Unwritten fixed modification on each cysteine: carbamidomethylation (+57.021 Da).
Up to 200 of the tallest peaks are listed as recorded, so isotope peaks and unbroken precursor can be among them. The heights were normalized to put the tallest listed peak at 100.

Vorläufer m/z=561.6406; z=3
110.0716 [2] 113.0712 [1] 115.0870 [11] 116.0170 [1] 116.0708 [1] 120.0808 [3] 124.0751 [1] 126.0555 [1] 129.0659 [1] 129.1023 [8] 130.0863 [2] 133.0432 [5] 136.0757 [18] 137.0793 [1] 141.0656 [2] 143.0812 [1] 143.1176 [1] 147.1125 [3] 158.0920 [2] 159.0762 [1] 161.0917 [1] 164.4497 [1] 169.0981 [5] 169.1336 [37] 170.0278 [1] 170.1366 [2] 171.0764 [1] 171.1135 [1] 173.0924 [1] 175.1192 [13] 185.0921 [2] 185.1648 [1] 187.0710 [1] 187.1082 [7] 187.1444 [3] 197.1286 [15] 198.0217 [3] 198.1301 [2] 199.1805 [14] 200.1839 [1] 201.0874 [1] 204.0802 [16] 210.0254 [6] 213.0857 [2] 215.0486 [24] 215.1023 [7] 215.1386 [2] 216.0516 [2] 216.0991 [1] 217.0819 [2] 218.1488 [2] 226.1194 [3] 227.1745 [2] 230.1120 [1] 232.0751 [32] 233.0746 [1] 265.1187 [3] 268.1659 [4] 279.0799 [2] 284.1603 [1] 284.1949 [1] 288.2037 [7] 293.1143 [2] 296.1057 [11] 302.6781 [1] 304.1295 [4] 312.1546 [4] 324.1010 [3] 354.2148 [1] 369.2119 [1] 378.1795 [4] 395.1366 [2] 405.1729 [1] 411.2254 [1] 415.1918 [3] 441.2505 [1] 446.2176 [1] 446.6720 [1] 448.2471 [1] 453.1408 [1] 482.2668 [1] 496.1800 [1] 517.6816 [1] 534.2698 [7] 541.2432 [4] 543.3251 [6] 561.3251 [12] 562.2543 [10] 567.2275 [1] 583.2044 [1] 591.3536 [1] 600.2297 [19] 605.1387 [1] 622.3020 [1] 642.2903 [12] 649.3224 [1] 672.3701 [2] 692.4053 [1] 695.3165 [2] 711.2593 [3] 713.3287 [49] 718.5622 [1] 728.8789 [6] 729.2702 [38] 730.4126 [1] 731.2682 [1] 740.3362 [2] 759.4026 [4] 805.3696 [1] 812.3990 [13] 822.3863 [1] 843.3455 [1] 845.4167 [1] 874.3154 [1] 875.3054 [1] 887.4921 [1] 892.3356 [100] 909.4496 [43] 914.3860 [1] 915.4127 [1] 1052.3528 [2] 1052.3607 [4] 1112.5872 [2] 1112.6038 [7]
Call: LIGATDPQKSEPGTIR, fairly confident
Mods: none
Monoisotopic mass: 1681.8999 Da
Error: +0.0 ppm
Share of listed intensity explained: 10%
Organism: Brachypodium distachyon
Measured neutral mass: 1681.900 Da
Ions assigned:
- 158.0920: y1-NH3
- 175.1192: y1
- 199.1805: a2
- 200.1839: a2 13C
- 227.1745: b2
- 284.1949: b3
- 288.2037: y2
- 543.3251: y5
- 672.3701: y6
- 728.8789: y14²⁺
- 759.4026: y7
- 887.4921: y8
- 1112.6038: y10

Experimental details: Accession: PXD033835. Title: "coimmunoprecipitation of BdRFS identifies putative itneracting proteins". Sample source (organism): Brachypodium distachyon. The peptides come from proteins digested with trypsin. The instrument was Q Exactive HF. The software merged each recognised isotope cluster into one peak at charge 1.